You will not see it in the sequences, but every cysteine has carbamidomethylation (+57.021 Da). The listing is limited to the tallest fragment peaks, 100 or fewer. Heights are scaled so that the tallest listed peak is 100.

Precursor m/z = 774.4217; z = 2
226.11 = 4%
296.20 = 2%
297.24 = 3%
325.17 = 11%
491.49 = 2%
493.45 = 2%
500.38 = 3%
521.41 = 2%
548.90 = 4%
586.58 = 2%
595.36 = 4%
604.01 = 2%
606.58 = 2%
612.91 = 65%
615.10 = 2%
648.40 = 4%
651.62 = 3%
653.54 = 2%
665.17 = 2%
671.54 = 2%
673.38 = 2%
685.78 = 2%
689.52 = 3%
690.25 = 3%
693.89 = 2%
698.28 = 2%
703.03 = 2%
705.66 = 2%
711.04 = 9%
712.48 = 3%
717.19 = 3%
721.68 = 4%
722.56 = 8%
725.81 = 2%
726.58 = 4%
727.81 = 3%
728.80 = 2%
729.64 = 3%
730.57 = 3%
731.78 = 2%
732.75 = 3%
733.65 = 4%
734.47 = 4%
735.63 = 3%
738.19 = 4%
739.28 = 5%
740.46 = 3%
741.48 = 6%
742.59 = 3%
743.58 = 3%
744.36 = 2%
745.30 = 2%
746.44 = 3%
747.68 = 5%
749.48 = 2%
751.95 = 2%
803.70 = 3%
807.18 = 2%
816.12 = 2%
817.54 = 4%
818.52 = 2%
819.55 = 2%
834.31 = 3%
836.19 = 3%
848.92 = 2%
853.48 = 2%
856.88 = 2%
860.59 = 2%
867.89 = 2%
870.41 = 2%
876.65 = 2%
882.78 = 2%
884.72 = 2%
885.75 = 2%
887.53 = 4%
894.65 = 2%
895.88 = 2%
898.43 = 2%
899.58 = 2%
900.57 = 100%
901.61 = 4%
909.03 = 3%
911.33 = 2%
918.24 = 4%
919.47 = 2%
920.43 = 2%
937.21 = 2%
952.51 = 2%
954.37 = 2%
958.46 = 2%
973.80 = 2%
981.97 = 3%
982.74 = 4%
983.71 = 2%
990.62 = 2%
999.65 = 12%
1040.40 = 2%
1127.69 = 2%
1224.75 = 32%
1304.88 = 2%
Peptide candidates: {"(fo)-VPVPQVPGCSVRPK": 0.90}
Modified residues: formylation on the N-terminus
Calculated monoisotopic mass: 1546.8290 Da
Mass error: -0.1 ppm
Matched intensity: 50%
Neutral mass: 1546.829 Da
Order not fixed by the main ion series: P2-V3, P4-Q5, P7-G8, S10-R12, P13-K14
Annotation: 586.58 [y5], 746.44 [y6], 900.57 [y8], 999.65 [y9], 500.38 [y9^2], 1224.75 [y11], 612.91 [y11^2], 711.04 [y13^2], 648.40 [b6], 1304.88 [b12], 296.20 [a3], 901.61 [y8 iso1]

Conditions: Species listed for the study: Mus musculus and Rattus norvegicus. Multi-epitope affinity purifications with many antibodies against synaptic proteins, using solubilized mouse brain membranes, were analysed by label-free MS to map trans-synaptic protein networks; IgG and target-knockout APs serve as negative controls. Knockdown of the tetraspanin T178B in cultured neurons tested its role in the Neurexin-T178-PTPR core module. Peptides were produced with trypsin as the protease. Fragments were measured at unit resolution, so match them within 0.5 m/z.